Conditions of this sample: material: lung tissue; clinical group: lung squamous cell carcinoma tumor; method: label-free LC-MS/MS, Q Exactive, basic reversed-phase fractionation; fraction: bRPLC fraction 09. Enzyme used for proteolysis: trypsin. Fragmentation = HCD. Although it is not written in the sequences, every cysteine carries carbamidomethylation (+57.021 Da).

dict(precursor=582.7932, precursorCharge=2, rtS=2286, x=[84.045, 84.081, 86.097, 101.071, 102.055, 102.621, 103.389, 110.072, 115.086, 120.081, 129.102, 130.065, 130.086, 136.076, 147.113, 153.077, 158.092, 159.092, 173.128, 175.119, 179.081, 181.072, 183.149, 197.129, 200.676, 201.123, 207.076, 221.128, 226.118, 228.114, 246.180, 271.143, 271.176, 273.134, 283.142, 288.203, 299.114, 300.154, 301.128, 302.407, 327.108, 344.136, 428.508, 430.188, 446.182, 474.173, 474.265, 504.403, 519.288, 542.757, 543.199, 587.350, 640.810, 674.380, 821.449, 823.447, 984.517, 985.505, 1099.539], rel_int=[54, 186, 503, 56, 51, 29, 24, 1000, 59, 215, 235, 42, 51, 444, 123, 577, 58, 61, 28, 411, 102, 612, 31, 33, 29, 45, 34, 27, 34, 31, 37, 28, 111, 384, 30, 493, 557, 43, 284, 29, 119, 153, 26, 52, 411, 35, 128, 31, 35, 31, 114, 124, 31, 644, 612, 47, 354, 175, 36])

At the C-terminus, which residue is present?
Arginine, symbol R.

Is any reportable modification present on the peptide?
Yes. Modification(s): carbamylation on the N-terminus.

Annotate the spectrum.
| m/z | ion |
|---|---|
| 175.119 | y1+ +R |
| 288.203 | y2+ +I |
| 474.265 | y4+ +GE |
| 587.350 | y5+ +L |
| 674.380 | y6+ +S |
| 821.449 | y7+ +F |
| 984.517 | y8+ +Y |
| 181.072 | b1+ +[Carbamyl]-H |
| 344.136 | b2+ +Y |
| 158.092 | y1-NH3+ |
| 271.176 | y2-NH3+ |
| 430.188 | b7-H2O++ |
| 153.077 | a1+ |
| 173.128 | internal SL-CO |
| 201.123 | internal SL |
| 300.154 | internal LGE |
| 84.045 | E-H2O immonium |
| 86.097 | L/I immonium |
| 102.055 | E immonium |
| 110.072 | H immonium |
| 120.081 | F immonium |
| 136.076 | Y immonium |

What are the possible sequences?
[Carbamyl]-HYFSLGEIR
Reliability: 99%
Not ruled out: none in contention

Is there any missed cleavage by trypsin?
Missed cleavages: none.

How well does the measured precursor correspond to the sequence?
m/z (calc) = 582.7935; error = -0.4 ppm.

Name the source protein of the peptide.
Polypeptide N-acetylgalactosaminyltransferase 1 (GALNT1, Q10472), residues 427 to 435.

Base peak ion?
mz=110.072; ion=H immonium; description=the immonium ion of histidine